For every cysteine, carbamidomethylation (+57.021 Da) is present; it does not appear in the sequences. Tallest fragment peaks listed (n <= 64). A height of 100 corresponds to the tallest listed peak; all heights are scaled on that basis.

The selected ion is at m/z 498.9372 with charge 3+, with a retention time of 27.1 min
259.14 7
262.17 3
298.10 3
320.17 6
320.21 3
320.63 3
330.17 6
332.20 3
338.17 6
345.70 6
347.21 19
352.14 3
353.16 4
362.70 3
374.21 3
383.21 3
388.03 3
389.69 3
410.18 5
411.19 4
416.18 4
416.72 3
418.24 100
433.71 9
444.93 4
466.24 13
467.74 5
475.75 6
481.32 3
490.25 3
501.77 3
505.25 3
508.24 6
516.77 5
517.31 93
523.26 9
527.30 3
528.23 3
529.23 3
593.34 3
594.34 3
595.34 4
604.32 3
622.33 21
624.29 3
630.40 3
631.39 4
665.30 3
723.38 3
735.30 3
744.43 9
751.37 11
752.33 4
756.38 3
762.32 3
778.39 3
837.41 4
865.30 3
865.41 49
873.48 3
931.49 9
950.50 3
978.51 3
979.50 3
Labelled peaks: 347.21: y3 +ATR; 418.24: y4 +A; 517.31: y5 +V; 630.40: y6 +I; 744.43: y7 +N; 873.48: y8 +E; 466.24: b4; 523.26: b5 +G; 622.33: b6 +V; 751.37: b7 +E; 865.41: b8 +N; 978.51: b9 +I; 259.14: y2-NH3; 330.17: y3-NH3; 320.17: b3-H2O; 505.25: b5-H2O; 604.32: b6-H2O; 594.34: a6; 723.38: a7; 353.16: int(SHQ)
Peptide call: LSHQGVENIVAATR
Confidence in the match: firm
Modifications: none
Chemical formula: C63H107N21O21
Calculated mass: 1493.7950 Da
Backbone bonds with an ion: 8 of 13
Protein: DUF2336 domain-containing protein (CCNA_00997, A0A0H3C584)
Position in protein: 158-171
Precursor neutral mass: 1493.790 Da

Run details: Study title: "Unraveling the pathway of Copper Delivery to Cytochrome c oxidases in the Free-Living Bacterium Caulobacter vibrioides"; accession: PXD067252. The sample derives from Caulobacter vibrioides NA1000. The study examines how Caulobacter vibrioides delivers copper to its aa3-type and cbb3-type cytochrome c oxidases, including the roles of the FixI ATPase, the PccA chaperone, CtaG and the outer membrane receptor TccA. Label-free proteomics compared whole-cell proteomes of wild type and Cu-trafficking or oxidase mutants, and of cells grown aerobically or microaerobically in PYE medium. Sample details: strain: NA1000; material: whole cells. Digested with trypsin. Mass spectrometer: timsTOF Pro.